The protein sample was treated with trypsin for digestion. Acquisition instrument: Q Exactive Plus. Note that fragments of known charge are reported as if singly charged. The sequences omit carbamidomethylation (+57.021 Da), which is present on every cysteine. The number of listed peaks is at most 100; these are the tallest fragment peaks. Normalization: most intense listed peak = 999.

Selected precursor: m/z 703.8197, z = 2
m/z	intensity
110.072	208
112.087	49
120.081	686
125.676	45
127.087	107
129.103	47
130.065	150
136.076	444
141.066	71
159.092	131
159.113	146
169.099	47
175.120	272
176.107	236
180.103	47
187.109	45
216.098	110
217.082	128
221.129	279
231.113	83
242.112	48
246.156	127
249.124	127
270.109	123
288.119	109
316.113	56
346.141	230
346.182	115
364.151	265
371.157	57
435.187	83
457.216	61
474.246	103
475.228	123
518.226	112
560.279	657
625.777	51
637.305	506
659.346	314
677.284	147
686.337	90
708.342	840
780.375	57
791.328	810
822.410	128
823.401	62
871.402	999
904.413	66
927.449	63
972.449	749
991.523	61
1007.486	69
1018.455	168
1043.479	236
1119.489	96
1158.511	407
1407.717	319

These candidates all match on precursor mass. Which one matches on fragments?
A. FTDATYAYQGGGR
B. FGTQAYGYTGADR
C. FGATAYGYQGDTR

The peptide is FTDATYAYQGGGR (A). b and y ions matched: 12 for A, 1 for B and 1 for C.

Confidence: confident
Fragment matches:
ion	m/z
y1 +R	175.120
y4 +GGG	346.182
y5 +Q	474.246
y6 +Y	637.305
y7 +A	708.342
y8 +Y	871.402
y9 +T	972.449
y10 +A	1043.479
y11 +D	1158.511
b2 +FT	249.124
b3 +D	364.151
b4 +A	435.187
y5-NH3	457.216
b2-H2O	231.113
b3-H2O	346.141
b5-H2O	518.226
a2	221.129
internal TD	217.082
internal TDA-H2O	270.109
internal TDA	288.119
R-NH3 immonium	112.087
F immonium	120.081
Y immonium	136.076